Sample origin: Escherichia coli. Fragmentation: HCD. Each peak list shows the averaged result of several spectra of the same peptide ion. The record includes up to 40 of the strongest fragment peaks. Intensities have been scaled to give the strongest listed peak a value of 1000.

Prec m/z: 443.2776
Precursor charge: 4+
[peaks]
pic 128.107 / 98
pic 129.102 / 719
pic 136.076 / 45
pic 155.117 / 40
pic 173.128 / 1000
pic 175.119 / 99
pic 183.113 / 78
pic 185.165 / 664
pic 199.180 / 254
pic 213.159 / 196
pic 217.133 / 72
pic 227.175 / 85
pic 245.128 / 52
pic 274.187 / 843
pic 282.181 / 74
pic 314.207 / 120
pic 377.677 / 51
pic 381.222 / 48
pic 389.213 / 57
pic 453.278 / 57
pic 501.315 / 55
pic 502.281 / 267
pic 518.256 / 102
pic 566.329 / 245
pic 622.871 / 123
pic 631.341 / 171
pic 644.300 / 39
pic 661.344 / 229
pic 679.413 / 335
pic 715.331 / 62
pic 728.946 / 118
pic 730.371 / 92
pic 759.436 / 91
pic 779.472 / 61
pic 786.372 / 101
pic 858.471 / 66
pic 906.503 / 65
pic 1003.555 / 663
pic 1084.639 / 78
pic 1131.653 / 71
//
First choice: LVTVIIKPFKLEDVR - 99%
Theoretical neutral mass: 1769.0815 Da; Bonds covered: 13 of 14; Protein: Nitrogen regulatory protein GlnK (glnK, P0AC55); Residues: 3-17; Species: Escherichia coli
Peak annotations:
175.119 y1
274.187 y2
389.213 y3
518.256 y4
631.341 y5
759.436 y6
906.503 y7
1003.555 y8
502.281 y8²⁺
1131.653 y9
566.329 y9²⁺
622.871 y10²⁺
679.413 y11²⁺
453.278 y11³⁺
728.946 y12²⁺
779.472 y13²⁺
213.159 b2
314.207 b3
185.165 a2
199.180 int II-CO
217.133 int PF-CO
227.175 int II
245.128 int PF
501.315 int KPFK
730.371 int PFKLED